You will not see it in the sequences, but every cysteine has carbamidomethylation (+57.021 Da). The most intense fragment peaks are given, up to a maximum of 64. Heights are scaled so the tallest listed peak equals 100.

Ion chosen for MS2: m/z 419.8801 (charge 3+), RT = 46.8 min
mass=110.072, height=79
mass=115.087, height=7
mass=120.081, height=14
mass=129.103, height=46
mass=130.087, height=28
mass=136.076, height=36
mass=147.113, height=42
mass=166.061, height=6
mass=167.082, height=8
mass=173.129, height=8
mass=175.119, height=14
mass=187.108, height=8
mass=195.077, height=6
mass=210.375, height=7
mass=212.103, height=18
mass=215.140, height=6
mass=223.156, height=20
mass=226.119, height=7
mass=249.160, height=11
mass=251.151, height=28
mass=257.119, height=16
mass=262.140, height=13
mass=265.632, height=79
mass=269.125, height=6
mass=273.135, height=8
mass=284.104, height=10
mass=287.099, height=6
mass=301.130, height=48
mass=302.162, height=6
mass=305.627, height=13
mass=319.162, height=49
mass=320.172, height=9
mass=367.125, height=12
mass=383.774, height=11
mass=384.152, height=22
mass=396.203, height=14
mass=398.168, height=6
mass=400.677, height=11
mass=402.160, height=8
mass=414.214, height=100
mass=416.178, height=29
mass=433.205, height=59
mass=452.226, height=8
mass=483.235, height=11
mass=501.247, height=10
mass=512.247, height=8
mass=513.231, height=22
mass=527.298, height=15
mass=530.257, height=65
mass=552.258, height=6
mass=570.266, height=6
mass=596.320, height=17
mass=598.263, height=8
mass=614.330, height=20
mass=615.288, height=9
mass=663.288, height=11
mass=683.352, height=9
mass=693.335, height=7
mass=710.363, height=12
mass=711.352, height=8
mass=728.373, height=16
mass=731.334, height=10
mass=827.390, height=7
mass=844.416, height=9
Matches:
* LYHISNPNGDK [confident]
Chemical formula: C55H84N16O18
Calculated mass: 1256.6149 Da
Precursor error: +2.8 ppm
Backbone bonds with an ion: 8 of 10
From protein: Actin-related protein 2/3 complex subunit 2 (ARPC2, O15144)
Taxon: Homo sapiens
Stretches of unproven order: L1-H3
Ion assignments:
mass=110.072, height=79 (imm H)
mass=115.087, height=7 (?)
mass=120.081, height=14 (?)
mass=129.103, height=46 (y1-H2O)
mass=130.087, height=28 (y1-NH3)
mass=136.076, height=36 (imm Y)
mass=147.113, height=42 (y1)
mass=166.061, height=6 (?)
mass=167.082, height=8 (?)
mass=173.129, height=8 (?)
mass=175.119, height=14 (?)
mass=187.108, height=8 (?)
mass=195.077, height=6 (?)
mass=210.375, height=7 (?)
mass=212.103, height=18 (internal NP)
mass=215.140, height=6 (?)
mass=223.156, height=20 (internal HI-CO)
mass=226.119, height=7 (?)
mass=249.160, height=11 (a2)
mass=251.151, height=28 (internal HI)
mass=257.119, height=16 (y5-NH3^2)
mass=262.140, height=13 (y2)
mass=265.632, height=79 (y5^2)
mass=269.125, height=6 (internal PNG)
mass=273.135, height=8 (internal YH-CO)
mass=284.104, height=10 (?)
mass=287.099, height=6 (internal NGD)
mass=301.130, height=48 (internal YH)
mass=302.162, height=6 (?)
mass=305.627, height=13 (?)
mass=319.162, height=49 (y3)
mass=320.172, height=9 (?)
mass=367.125, height=12 (?)
mass=383.774, height=11 (?)
mass=384.152, height=22 (internal PNGD)
mass=396.203, height=14 (b3-H2O)
mass=398.168, height=6 (?)
mass=400.677, height=11 (?)
mass=402.160, height=8 (?)
mass=414.214, height=100 (b3)
mass=416.178, height=29 (y4-NH3)
mass=433.205, height=59 (y4)
mass=452.226, height=8 (internal HISN)
mass=483.235, height=11 (?)
mass=501.247, height=10 (internal YHIS)
mass=512.247, height=8 (y5-H2O)
mass=513.231, height=22 (y5-NH3)
mass=527.298, height=15 (b4)
mass=530.257, height=65 (y5)
mass=552.258, height=6 (?)
mass=570.266, height=6 (?)
mass=596.320, height=17 (b5-H2O)
mass=598.263, height=8 (?)
mass=614.330, height=20 (b5)
mass=615.288, height=9 (?)
mass=663.288, height=11 (?)
mass=683.352, height=9 (?)
mass=693.335, height=7 (?)
mass=710.363, height=12 (b6-H2O)
mass=711.352, height=8 (b6-NH3)
mass=728.373, height=16 (b6)
mass=731.334, height=10 (y7)
mass=827.390, height=7 (y8-NH3)
mass=844.416, height=9 (y8)

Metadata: Sample species: Homo sapiens. Sample conditions: material: stimulated saliva; extract: LysC and trypsin digest; method: nano-LC C18 reversed phase, Q Exactive HF, top12 DDA HCD. Fragmented using HCD.